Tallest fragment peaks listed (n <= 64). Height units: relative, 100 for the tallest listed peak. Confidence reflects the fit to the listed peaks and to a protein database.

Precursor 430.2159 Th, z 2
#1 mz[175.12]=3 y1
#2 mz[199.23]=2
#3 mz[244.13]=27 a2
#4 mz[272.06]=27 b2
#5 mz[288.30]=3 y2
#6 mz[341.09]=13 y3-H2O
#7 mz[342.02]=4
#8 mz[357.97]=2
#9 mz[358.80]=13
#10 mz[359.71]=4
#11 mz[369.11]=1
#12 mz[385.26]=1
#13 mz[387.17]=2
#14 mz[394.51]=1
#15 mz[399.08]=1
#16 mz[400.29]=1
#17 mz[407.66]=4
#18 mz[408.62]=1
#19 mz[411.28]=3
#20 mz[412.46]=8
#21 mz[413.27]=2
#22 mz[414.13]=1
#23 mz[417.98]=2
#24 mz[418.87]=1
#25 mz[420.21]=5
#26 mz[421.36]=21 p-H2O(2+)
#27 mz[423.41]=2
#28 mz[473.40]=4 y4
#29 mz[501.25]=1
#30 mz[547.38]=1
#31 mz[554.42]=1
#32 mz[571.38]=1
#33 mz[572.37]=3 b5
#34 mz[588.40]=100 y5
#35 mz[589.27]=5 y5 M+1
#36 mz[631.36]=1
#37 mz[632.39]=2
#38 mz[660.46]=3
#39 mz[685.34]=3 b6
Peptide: (+57.02)-DVDNALR (confidence 70%); else other (confidence 30%)

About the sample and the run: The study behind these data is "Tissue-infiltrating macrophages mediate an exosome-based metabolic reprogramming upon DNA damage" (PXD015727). Material from Mus musculus was analysed. Serum-free BMDM media (24 h) concentrated with Amicon filters, 10% SDS-PAGE, lane cut into 16 slices, in-gel trypsin digestion; nLC-ESI-MS/MS on LTQ-Orbitrap XL with Easy nLC, C18 Reprosil column, water-acetonitrile gradient. Recorded for this sample: run type: fraction series; material: bone marrow-derived macrophage conditioned medium; medium: serum-free medium; time: 24 hours culture; extract: SDS-PAGE gel slices, in-gel trypsin digest. Proteolytic enzyme: trypsin. Fragment masses are of low resolution, good to about 0.5 m/z.